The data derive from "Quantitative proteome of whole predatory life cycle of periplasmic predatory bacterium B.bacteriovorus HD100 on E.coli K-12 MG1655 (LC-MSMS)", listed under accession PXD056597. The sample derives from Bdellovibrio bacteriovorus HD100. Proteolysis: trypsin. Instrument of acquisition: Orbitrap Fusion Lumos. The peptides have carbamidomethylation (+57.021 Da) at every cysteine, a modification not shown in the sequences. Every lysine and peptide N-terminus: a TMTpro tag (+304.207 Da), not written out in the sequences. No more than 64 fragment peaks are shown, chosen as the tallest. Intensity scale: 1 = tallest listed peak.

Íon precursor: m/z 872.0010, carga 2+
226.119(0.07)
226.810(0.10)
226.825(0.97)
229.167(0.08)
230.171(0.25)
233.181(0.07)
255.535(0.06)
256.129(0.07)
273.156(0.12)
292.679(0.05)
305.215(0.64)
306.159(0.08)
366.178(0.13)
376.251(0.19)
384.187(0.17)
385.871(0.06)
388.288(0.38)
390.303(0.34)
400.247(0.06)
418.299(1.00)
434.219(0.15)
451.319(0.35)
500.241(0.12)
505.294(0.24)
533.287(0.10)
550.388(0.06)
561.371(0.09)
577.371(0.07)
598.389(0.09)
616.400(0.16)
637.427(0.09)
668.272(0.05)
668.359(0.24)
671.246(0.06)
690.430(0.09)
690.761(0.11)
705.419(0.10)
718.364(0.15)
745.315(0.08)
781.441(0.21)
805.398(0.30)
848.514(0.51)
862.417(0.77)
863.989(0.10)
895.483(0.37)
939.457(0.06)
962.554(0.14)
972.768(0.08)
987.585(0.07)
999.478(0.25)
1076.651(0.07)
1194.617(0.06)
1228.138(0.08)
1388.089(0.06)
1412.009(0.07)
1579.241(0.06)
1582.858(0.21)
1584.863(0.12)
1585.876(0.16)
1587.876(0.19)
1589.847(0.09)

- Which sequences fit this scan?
  AEYLNPGGSVK (99%)

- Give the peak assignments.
  tag ion (305.215), b1 (376.251), y1 (451.319), b2 (505.294), y2 (550.388), b3 (668.359), b4 (781.441), y6 (848.514), b5 (895.483), y7 (962.554)

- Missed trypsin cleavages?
  Missed sites: 0.

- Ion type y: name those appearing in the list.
  y1, y2, y6 and y7.

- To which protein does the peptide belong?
  CysM protein (cysM, Q6MM94), residues 33 to 43.

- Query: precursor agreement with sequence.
  The mass error is +0.8 ppm, as the calculated m/z is 872.0003.